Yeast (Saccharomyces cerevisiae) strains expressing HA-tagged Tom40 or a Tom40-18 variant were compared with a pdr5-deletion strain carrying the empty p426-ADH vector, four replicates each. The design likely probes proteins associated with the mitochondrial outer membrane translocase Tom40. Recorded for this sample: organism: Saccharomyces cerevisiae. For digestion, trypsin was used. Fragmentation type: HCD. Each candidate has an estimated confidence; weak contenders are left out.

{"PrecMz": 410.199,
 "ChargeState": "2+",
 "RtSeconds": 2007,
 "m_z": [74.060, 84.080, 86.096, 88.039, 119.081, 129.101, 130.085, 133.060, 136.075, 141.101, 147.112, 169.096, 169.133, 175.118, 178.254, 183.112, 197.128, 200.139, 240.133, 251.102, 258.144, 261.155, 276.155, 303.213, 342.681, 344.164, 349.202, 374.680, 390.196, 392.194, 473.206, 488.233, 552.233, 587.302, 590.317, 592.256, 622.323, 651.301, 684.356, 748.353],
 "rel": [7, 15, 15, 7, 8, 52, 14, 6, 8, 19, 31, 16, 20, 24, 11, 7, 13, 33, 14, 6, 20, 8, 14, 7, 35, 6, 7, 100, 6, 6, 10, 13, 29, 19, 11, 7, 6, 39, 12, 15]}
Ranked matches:
* APVM(+15.99)EEK (99%)
Molecular formula: C34H58N8O13S; Share of listed intensity explained: 71%; Precursor neutral mass: 818.383 Da; Stretches of unproven order: M4-E5
Annotation: immonium K-NH3 at 84.080, y1-H2O at 129.101, y1-NH3 at 130.085, a2 at 141.101, y1 at 147.112, b2 at 169.096, internal PV-CO at 169.133, internal PV at 197.128, y2-H2O at 258.144, y2 at 276.155, y6-CH4SO++ at 342.681, internal PVM(+15.99) at 344.164, y6++ at 374.680, internal PVM(+15.99)E at 473.206, y4-CH4SO at 488.233, y4 at 552.233, y5-CH4SO at 587.302, y5 at 651.301, y6-CH4SO at 684.356, y6 at 748.353